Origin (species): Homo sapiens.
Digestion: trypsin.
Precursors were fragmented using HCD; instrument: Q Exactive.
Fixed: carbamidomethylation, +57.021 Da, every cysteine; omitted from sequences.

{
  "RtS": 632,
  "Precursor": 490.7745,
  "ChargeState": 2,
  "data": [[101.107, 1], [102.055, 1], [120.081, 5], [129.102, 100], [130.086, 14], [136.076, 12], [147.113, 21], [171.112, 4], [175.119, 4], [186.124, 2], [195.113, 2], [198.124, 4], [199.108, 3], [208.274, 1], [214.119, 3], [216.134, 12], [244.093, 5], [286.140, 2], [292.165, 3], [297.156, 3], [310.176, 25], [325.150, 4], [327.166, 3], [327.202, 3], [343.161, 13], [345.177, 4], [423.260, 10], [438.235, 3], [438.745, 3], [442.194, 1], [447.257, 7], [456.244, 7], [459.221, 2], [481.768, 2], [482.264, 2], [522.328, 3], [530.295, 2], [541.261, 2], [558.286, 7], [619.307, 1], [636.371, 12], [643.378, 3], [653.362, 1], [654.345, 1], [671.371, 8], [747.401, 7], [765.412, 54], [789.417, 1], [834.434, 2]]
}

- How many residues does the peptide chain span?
  Length: 8 residues.

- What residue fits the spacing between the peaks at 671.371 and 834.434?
  The gap is 163.063, which matches tyrosine (Y), residue mass 163.063.

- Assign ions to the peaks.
  y1-18 (129.102) | y6 (765.412) | y2 (310.176) | y1 (147.113) | y1-17 (130.086) | ENV internal (343.161) | Y immonium (136.076) | y5 (636.371) | b2 (216.134) | y3 (423.260) | b6 (671.371) | ENVL internal (456.244) | y7^2+ (447.257) | y6-18 (747.401) | b5 (558.286) | EN internal (244.093) | b3 (345.177) | b2-18 (198.124) | ENV-18 internal (325.150) | y4 (522.328) | y7-17^2+ (438.745) | NVL internal (327.202) | b2-17 (199.108) | y2-18 (292.165) | a6 (643.378) | NV internal (214.119) | b3-18 (327.166) | b4 (459.221) | b7 (834.434) | NV-28 internal (186.124) | a5 (530.295) | parent-18^2+ (481.768) | parent-17^2+ (482.264) | b5-17 (541.261) | K immonium (101.107) | b4-17 (442.194) | b6-18 (653.362) | E immonium (102.055) | b6-17 (654.345)

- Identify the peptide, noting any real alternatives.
  SKENVLYK (0.99)

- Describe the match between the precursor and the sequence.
  The theoretical value, m/z 490.7742, yields a relative error of +0.6 ppm.

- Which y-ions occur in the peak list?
  y1, y2, y3, y4, y5, y6 and y7.